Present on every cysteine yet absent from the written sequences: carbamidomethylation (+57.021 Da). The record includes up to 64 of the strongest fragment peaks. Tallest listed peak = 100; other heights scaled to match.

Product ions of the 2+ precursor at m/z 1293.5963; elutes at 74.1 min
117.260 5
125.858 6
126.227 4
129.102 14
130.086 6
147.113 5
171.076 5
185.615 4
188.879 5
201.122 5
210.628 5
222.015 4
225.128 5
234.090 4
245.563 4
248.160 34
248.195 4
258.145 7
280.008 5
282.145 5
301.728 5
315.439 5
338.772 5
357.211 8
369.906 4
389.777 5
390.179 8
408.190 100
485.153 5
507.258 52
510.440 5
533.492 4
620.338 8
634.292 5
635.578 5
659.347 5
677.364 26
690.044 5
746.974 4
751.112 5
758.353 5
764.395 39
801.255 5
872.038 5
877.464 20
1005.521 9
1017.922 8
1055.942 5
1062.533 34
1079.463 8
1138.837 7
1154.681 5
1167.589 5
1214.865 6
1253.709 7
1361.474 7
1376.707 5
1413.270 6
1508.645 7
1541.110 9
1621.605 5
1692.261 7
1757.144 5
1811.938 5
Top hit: GPCFTVISN(deam)QMCQGQLSGIVCTK, probability 0.40; alternatively GPCFTVISNQ(deam)MCQGQLSGIVCTK, probability 0.20; alternatively GPCFTVISNQMCQ(deam)GQLSGIVCTK, probability 0.15; alternatively GPCFTVISNQMCQGQ(deam)LSGIVCTK, probability 0.05; alternatively other, probability 0.20
The doubt is over which residue is modified.
Taxon: Homo sapiens
Fragment assignments for the first candidate: {"129.102": "y1-H2O", "130.086": "y1-NH3", "147.113": "y1", "201.122": "int. TV", "248.160": "y2", "258.145": "int. LSG", "357.211": "int. SGIV", "390.179": "y3-H2O", "408.190": "y3", "507.258": "y4", "620.338": "y5", "659.347": "y6-H2O", "677.364": "y6", "764.395": "y7"}

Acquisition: Organism of origin: Homo sapiens. Recorded for this sample: clinical group: histologically normal; time: adult; material: ovary; extract: basic reversed-phase peptide fractionation; method: basic reversed-phase fractionation, LTQ Orbitrap Elite; fraction: 05. The fragmentation method was HCD.